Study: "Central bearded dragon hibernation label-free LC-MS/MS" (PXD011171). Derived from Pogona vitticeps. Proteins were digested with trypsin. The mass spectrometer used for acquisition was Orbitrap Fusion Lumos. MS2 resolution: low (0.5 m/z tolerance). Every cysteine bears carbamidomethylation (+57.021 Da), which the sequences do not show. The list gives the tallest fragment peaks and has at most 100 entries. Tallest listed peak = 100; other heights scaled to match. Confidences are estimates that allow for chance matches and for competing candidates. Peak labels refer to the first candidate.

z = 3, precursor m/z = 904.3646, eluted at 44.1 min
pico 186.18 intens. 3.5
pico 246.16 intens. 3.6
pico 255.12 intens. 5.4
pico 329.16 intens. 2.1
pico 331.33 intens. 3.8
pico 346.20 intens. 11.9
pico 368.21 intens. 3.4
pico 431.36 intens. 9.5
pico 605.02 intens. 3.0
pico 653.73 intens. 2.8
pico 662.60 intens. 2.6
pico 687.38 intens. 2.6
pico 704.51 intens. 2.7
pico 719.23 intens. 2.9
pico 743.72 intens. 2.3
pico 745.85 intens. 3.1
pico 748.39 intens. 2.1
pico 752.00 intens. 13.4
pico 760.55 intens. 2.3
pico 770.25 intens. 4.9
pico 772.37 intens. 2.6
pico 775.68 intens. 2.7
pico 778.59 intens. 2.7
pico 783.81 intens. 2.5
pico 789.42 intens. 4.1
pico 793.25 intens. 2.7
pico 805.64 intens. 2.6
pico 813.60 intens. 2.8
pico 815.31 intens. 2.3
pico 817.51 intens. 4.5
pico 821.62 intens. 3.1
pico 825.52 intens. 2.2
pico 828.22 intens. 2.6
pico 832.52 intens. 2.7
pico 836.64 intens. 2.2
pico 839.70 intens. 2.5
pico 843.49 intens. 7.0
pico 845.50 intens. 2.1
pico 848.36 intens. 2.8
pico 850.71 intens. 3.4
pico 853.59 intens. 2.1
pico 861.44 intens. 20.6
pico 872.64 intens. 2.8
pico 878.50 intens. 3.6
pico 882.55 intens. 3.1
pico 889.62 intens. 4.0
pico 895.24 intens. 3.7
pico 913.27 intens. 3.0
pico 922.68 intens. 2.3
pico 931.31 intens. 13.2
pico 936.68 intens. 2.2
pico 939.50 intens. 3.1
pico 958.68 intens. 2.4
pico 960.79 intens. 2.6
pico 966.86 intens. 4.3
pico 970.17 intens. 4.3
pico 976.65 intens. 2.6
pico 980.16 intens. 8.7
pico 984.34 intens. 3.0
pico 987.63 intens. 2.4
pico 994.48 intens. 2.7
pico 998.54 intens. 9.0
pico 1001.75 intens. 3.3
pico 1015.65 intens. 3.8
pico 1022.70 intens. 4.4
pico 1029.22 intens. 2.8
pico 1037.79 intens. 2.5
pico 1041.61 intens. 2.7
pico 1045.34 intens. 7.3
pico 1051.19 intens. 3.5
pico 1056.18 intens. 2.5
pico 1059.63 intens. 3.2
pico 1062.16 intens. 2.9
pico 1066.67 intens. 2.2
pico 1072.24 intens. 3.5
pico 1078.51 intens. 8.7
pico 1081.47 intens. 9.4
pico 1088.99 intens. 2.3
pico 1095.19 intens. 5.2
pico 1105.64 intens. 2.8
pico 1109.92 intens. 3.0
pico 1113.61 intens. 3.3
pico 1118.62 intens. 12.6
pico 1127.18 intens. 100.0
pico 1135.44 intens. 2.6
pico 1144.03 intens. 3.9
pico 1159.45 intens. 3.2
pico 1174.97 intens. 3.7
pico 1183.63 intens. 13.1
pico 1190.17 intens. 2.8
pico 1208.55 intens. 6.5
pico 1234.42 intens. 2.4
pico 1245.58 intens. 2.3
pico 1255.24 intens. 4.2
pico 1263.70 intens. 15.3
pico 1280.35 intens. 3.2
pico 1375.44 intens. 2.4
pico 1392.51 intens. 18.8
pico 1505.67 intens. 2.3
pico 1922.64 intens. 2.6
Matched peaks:
  331.33 y2
  861.44 y7
  976.65 y8
  1208.55 y10
  970.17 y16++
  998.54 y17++
  1078.51 y18++
  1127.18 y19++
  752.00 y19+++
  1183.63 y20++
  1263.70 y21++
  186.18 b2
  346.20 b3
  843.49 y7-H2O
  329.16 b3-NH3
  431.36 y7++ or a4
Matches:
* GQCLPCGCNNNIDMTDPASCDRR (0.99)
Monoisotopic mass: 2710.0775 Da
Mass error: -2.0 ppm
Matched intensity: 43%
Taxon: Pogona vitticeps
Residues whose order the peaks leave open: G1-Q2, C8-D13, M14-T15, P17-D21